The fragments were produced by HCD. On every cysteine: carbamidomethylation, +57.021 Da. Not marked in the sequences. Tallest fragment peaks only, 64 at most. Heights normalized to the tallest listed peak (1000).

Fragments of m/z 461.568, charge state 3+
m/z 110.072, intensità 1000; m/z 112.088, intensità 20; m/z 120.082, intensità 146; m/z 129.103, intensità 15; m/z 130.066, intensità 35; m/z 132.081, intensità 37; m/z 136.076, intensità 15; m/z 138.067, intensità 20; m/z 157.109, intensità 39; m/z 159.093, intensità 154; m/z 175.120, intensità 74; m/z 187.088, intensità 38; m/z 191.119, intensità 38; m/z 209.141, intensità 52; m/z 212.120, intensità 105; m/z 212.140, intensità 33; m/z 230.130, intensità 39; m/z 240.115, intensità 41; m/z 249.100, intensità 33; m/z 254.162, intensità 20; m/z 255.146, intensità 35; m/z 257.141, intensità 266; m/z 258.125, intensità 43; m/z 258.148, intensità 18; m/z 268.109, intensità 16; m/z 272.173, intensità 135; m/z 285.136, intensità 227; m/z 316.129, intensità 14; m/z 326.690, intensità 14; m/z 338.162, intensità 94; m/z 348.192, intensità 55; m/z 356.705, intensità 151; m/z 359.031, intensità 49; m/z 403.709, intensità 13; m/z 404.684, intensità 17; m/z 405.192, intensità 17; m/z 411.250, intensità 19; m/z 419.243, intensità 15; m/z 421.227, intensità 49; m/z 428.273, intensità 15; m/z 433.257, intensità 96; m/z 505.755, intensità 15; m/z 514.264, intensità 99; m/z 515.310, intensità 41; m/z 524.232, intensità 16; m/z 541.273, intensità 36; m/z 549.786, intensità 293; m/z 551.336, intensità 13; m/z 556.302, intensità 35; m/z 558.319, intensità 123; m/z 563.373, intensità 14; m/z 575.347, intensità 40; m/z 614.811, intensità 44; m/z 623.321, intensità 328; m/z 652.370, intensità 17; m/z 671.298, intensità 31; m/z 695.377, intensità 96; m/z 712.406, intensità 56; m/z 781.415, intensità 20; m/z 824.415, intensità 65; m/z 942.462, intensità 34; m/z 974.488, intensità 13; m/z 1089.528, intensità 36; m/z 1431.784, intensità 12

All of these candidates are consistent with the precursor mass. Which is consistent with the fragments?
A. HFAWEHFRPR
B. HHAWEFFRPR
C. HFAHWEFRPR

Choice A (HFAWEHFRPR).

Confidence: 0.99
Peak annotations: H immonium at 110.072, R-NH3 immonium at 112.088, F immonium at 120.082, y1-H2O at 157.109, W immonium at 159.093, y1 at 175.120, internal-AW-CO at 230.130, y2-H2O at 254.162, y2-NH3 at 255.146, a2 at 257.141, internal-AW at 258.125, y2 at 272.173, b2 at 285.136, internal-WE at 316.129, b3-H2O at 338.162, y5-NH3++ at 348.192, y5++ at 356.705, b6++ at 404.684, internal-FAW at 405.192, y3-NH3 at 411.250, y6++ at 421.227, y3 at 428.273, y7-NH3++ at 505.755, y7++ at 514.264, y8-NH3++ at 541.273, y8++ at 549.786, y4-NH3 at 558.319, y4 at 575.347, y9-NH3++ at 614.811, y9++ at 623.321, b5 at 671.298, y5-NH3 at 695.377, y5 at 712.406, y6-NH3 at 824.415